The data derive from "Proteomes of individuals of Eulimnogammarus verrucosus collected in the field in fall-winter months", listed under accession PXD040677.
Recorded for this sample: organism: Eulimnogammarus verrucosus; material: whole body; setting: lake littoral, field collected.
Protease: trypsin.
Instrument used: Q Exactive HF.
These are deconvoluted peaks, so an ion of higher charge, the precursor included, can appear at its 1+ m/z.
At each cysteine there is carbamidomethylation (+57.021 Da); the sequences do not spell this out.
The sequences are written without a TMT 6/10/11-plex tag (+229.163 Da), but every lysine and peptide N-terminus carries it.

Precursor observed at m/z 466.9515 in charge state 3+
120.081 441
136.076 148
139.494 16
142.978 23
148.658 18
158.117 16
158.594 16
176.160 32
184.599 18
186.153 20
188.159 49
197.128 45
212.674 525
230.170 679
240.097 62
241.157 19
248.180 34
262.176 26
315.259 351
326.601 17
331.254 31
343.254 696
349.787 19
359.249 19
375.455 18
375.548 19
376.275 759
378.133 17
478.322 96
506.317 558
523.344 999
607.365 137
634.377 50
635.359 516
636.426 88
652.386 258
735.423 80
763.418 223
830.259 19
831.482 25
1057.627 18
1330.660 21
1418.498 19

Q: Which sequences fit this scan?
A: LYEQLFK
Reliability: 99%
Other contenders: none

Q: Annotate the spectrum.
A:
523.344  y(2)
376.275  y(1)
343.254  b(1)
230.170  whole tag
506.317  b(2)
635.359  b(3)
120.081  F immonium
315.259  a(1)
763.418  b(4)
136.076  Y immonium
607.365  a(3)
478.322  a(2)
636.426  y(3)
735.423  a(4)
262.176  y(2)^2+
359.249  y(1)-NH3